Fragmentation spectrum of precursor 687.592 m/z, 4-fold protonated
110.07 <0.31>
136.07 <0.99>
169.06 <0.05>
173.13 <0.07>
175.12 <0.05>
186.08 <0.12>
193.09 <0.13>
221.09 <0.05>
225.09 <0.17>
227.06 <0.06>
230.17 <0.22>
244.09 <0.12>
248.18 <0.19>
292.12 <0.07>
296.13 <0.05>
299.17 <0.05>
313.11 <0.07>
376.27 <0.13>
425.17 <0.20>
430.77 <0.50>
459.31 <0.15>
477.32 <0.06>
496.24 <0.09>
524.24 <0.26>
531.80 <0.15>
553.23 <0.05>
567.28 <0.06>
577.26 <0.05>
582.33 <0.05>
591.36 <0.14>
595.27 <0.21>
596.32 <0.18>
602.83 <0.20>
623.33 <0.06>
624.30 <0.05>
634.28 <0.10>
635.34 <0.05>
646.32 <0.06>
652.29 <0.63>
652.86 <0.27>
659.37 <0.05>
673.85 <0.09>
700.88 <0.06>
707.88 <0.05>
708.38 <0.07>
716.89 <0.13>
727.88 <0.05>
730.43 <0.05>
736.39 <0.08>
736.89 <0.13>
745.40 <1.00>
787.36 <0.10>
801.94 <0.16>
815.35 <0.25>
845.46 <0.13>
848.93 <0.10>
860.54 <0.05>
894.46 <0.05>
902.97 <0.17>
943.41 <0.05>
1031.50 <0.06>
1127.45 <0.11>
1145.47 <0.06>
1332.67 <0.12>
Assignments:
- 110.07: immonium H
- 136.07: immonium Y
- 186.08: internal GQ
- 193.09: internal GY-CO
- 221.09: internal GY
- 225.09: b2+
- 230.17: tag ion
- 244.09: internal QD
- 292.12: internal YQ
- 296.13: b3+
- 299.17: internal IGQ
- 376.27: y1+
- 425.17: b4+
- 430.77: y5++
- 459.31: y2-H2O+
- 477.32: y2+
- 496.24: a5+
- 524.24: b5+
- 531.80: y7++
- 567.28: a6+
- 577.26: b6-H2O+
- 591.36: y3+
- 595.27: b6+
- 596.32: y8++
- 624.30: a7+
- 634.28: b7-H2O+
- 652.29: b7+
- 652.86: y9++
- 707.88: y10-H2O++
- 708.38: y10-NH3++
- 716.89: y10++
- 730.43: y4-NH3+
- 736.39: y11-H2O++
- 736.89: y11-NH3++
- 745.40: y11++
- 787.36: a8+
- 801.94: y12++
- 815.35: b8+
- 845.46: y13++
- 860.54: y5+
- 894.46: y14-NH3++
- 902.97: y14++
- 943.41: b9+
- 1127.45: b11-H2O+
- 1145.47: b11+
Ranking:
1. HSAEVAGYQDSIGQLESDLRNTK[+229.1629] (prob. 0.99)
Modifications: a TMT 6/10/11-plex tag on K23
Calculated mass: 2746.3725 Da
Bond coverage: 19 of 22
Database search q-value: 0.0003
Organism: Mus musculus
Observed mass: 2746.339 Da
Residues the ladder does not order: H1-S2, S17-D18, L19-R20

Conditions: Material from Mus musculus was analysed. Digestion was done with trypsin. For these measurements the instrument was Orbitrap Exploris 240 and fragmentation was done by HCD.